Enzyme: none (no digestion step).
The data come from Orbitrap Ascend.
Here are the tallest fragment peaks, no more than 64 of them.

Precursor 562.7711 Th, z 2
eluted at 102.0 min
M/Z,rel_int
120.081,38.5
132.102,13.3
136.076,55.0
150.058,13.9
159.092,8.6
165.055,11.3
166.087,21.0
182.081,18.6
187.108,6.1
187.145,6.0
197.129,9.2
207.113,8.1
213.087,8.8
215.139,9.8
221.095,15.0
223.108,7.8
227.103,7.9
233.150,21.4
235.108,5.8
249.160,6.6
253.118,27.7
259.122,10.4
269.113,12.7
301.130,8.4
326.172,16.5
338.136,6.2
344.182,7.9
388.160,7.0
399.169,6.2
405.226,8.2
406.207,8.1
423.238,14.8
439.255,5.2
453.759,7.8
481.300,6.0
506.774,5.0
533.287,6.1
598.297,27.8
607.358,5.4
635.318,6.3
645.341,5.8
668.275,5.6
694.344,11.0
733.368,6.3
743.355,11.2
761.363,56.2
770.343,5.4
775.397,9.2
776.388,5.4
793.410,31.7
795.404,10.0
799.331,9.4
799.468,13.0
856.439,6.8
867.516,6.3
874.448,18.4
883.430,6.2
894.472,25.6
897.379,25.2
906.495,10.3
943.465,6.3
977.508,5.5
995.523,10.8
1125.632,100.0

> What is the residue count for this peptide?
Its length is 9 residues.

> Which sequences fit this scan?
YYLSICLSY
Confidence: 90%

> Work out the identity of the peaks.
{"136.076": "Y immonium", "182.081": "y(1)", "269.113": "y(2)", "598.297": "y(5)", "743.355": "b(6)", "856.439": "b(7)", "943.465": "b(8)"}

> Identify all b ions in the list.
b6, b7 and b8.

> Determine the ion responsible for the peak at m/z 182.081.
At m/z 182.081 the ion is y(1), which denotes the last residue (Y), charge 1+.